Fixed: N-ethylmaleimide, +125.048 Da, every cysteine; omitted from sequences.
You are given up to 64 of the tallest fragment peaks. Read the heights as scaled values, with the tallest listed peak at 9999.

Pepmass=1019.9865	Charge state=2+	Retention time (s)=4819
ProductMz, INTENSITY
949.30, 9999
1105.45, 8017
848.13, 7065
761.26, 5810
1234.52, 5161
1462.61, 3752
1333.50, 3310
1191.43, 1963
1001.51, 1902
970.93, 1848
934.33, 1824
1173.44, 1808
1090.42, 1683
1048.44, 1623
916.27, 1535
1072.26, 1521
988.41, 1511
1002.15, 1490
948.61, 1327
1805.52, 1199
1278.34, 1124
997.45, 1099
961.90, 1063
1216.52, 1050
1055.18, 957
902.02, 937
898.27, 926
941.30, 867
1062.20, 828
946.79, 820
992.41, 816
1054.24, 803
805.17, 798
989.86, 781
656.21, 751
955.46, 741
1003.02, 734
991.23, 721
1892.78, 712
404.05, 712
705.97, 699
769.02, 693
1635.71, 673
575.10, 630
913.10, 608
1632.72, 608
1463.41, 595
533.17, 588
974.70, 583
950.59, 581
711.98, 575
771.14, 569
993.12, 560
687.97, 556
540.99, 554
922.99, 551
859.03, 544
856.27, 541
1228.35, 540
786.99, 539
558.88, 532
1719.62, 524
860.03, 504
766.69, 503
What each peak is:
y4	404.05
y5	533.17
y7	761.26
y8	848.13
y9	949.30
y10	1048.44
y11	1105.45
y12	1234.52
y13	1333.50
y14	1462.61
y16	1632.72
y17	1719.62
b8	805.17
b9	934.33
b10	991.23
b11	1090.42
b12	1191.43
b13	1278.34
b16	1635.71
b19	1892.78
y12-H2O	1216.52
y18-H2O²⁺	902.02
b9-H2O	916.27
b11-H2O	1072.26
b12-H2O	1173.44
y14 isotope	1463.41
Peptide: MSTSGIEVEGVTSPMEGLSK
Confidence: almost certain, 99%
Mods: none
Elemental formula: C84H143N21O33S2
Precursor error: -0.7 ppm
Backbone bonds with an ion: 13 of 19
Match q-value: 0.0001

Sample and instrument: Proteins were subjected to digestion with trypsin. Spectra from Orbitrap Fusion Lumos, fragmentation method CID. Fragment tolerance: 0.5 m/z.